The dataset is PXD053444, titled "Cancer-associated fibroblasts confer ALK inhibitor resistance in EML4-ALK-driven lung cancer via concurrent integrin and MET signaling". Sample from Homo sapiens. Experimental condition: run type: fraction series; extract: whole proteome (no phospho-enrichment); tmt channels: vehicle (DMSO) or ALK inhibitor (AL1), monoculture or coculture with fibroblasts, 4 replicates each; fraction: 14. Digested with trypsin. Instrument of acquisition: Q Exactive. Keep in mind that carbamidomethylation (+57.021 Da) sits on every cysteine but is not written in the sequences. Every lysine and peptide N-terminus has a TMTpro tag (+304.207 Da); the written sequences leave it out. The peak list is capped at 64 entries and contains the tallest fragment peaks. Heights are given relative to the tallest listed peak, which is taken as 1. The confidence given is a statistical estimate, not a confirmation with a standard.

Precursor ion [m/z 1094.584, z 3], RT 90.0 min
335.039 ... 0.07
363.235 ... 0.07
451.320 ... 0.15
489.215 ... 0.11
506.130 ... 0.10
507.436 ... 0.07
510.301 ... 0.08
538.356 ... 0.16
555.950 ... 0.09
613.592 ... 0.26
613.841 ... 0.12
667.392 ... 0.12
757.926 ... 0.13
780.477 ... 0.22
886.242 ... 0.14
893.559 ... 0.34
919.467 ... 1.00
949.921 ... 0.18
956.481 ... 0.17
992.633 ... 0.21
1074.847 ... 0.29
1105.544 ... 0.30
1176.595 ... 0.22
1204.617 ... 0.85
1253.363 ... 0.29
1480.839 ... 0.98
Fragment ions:
451.320: y1
538.356: y2
667.392: y3
780.477: y4
893.559: y5
992.633: y6
1480.839: y10
919.467: b5
1105.544: b6
1204.617: b7
489.215: PPYM internal
Hits:
  EEDLQWVLTDGPNPPYMVLLESK [90%]
Chemical formula: C137[13C]14H235N29[15N]4O45S | Share of listed intensity explained: 66% | Bond coverage: 10 of 22 | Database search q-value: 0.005 | From protein: Nicastrin (NCSTN, Q92542) | Location: 79-101 | Residues the ladder does not order: E1-Q5, L8-N13, P14-M17